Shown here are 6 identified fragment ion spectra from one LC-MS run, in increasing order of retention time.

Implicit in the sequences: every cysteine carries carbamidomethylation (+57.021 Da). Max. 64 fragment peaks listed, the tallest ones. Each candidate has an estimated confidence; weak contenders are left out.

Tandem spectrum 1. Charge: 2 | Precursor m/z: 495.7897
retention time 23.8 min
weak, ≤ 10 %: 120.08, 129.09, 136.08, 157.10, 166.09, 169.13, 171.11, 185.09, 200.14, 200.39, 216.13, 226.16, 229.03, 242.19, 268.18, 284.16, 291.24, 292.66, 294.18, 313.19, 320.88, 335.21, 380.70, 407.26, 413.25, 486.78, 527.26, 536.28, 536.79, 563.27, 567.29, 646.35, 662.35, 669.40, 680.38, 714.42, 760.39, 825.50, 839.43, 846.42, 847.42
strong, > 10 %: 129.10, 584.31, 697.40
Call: KRPSDIKF (0.90)
Error: -1.0 ppm
Protein: Phenylalanine--tRNA ligase beta subunit (FARSB, Q9NSD9)
Explained peaks: {"b5": 584.31, "b6": 697.40, "b7²⁺": 413.25, "a6": 669.40, "y2": 294.18, "immonium F": 120.08, "b2-NH3": 268.18, "b5-NH3": 567.29, "b7": 825.50, "y1": 166.09, "prec-H2O²⁺": 486.78, "y3": 407.26, "b5²⁺": 292.66, "b6-NH3": 680.38}

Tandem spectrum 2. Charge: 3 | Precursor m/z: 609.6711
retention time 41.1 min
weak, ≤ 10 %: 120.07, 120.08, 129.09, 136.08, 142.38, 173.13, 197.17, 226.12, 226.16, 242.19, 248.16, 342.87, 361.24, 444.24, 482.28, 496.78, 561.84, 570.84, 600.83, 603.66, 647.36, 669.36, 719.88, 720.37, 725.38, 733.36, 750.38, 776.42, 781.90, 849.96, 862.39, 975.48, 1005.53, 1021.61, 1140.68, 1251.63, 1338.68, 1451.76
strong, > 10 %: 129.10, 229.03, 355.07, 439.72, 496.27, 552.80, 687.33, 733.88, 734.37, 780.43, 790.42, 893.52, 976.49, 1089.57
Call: KSLDQDPVVRAQEIKT (0.90)
Error: +0.9 ppm
Protein: Heat shock protein 105 kDa (HSPH1, Q92598)
Explained peaks: {"b13²⁺": 733.88, "b6": 687.33, "b14²⁺": 790.42, "y10²⁺": 570.84, "y2": 248.16, "b13-NH3²⁺": 725.38, "y3": 361.24, "y10": 1140.68, "prec-H2O³⁺": 603.66, "b14-NH3²⁺": 781.90, "y15²⁺": 849.96, "b4": 444.24, "b12²⁺": 669.36, "y10-H2O²⁺": 561.84, "y1": 120.07}

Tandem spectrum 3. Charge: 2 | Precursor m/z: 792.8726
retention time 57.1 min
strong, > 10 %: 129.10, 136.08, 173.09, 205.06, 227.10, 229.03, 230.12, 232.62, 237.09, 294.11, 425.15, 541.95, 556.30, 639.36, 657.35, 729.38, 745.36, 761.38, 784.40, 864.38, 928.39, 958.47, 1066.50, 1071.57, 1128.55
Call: KAALDGTPGM[Oxidation]IGYGM[Oxidation]A (0.90)
Error: -1.1 ppm
Protein: Dihydropteridine reductase (QDPR, P09417)
Explained peaks: {"b7": 657.35, "y2": 237.09, "y9": 928.39, "b11": 1071.57, "internal GM[Oxidation]": 205.06, "y3": 294.11, "b10": 958.47, "b12": 1128.55, "b6": 556.30, "y3-CH4SO": 230.12, "internal GYGM[Oxidation]": 425.15, "immonium Y": 136.08, "y2-CH4SO": 173.09}

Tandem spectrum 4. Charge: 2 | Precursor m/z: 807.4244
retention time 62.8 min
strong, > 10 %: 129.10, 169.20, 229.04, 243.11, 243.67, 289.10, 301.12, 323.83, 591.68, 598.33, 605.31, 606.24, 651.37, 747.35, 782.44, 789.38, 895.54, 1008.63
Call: KQLNNLALLCQNQG (0.90)
Error: -0.8 ppm
Explained peaks: {"b8": 895.54, "b9": 1008.63, "b7": 782.44, "b5": 598.33, "y5": 606.24, "y3-NH3": 301.12}

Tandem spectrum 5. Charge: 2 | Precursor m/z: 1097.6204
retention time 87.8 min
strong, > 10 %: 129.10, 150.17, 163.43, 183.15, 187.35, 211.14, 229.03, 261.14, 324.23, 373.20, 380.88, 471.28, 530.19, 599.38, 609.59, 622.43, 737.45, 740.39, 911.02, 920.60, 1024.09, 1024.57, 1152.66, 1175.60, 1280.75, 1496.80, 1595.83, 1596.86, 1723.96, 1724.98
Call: KIGPILDNSTLQSEVKPILE (0.90)
Error: +0.3 ppm
Protein: Serine/threonine-protein phosphatase 2A 65 kDa regulatory subunit A alpha isoform (PPP2R1A, P30153)
Explained peaks: {"y4": 471.28, "b16 13C": 1724.98, "y5": 599.38, "b16": 1723.96, "b14": 1496.80, "b17²⁺": 911.02, "b7": 737.45, "internal PIL": 324.23, "y2": 261.14, "b19²⁺": 1024.09, "b11": 1152.66, "y9-H2O": 1024.57, "b14-NH3²⁺": 740.39, "b6": 622.43}

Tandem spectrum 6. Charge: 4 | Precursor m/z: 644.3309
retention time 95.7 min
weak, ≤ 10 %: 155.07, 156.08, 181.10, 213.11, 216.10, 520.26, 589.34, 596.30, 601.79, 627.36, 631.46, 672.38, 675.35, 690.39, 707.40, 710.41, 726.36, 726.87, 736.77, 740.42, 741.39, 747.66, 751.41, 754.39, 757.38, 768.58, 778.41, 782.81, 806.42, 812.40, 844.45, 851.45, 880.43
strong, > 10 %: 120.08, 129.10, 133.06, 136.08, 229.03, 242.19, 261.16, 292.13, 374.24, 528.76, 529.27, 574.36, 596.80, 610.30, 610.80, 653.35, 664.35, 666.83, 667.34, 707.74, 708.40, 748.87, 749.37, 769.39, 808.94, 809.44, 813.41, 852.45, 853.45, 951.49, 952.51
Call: KCRAPEVSQYIYQVYDSILKN (0.90)
Error: -0.1 ppm
Protein: AP-2 complex subunit beta (AP2B1, P63010)
Explained peaks: {"immonium Y": 136.08, "b10²⁺ 13C": 610.80, "b10²⁺": 610.30, "b11²⁺": 666.83, "y2": 261.16, "b9²⁺": 528.76, "y1": 133.06, "y7 13C": 853.45, "y7": 852.45, "y3": 374.24, "y5": 574.36, "b13²⁺": 812.40, "b9-NH3²⁺": 520.26, "b10-NH3²⁺": 601.79, "b5-NH3": 596.30}

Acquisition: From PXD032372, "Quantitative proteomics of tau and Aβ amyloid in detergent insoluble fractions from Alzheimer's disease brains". Sample organism: Homo sapiens. Experimental condition: material: frontal cortex; clinical group: Alzheimer's disease. Peptides were generated by digestion with Lys-N. The mass spectrometer used was Orbitrap Eclipse, with HCD as the fragmentation method.